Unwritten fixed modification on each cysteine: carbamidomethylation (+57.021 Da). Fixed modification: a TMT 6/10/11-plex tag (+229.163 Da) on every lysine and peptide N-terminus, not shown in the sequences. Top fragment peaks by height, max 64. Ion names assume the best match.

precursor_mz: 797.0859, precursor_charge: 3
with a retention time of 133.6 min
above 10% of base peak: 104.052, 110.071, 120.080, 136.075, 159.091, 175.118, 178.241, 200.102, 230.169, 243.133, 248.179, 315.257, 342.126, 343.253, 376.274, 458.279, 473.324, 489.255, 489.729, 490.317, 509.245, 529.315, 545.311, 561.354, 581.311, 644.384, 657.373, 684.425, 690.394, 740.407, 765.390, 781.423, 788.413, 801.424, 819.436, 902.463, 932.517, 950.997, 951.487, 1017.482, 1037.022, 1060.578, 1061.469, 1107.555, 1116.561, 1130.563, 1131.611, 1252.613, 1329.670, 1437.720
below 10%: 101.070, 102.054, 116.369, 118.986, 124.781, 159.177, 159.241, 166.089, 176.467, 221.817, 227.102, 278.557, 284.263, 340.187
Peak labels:
376.274,y1
490.317,y2
561.354,y3
690.394,y4
819.436,y5
932.517,y6
1060.578,y7
1131.611,y8
801.424,y12^2
458.279,b2
529.315,b3
657.373,b4
788.413,b5
902.463,b6
1017.482,b7
1130.563,b8
1329.670,b10
200.102,AQ internal
243.133,LE internal
101.070,imm. Q
102.054,imm. E
104.052,imm. M
230.169,cleaved tag
Sequences that fit:
1. DLAQMNDLQAQLEEANK | very high, 99%
Modified residues: only the fixed ones
Calculated monoisotopic mass: 2388.2361 Da
Intensity explained: 57%
Bond coverage: 15 of 16
From protein: Myosin XVIIIA (MYO18A, A0ABI8AK07)
Position in protein: 1728-1744
Protein's organism: Felis catus
Order taken from the database: D1-L2

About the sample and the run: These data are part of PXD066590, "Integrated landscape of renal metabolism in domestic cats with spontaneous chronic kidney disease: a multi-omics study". The sample was taken from Felis catus. Sample details: material: kidney cortex. The sample was digested using trypsin. Acquisition was done on Orbitrap Fusion Lumos.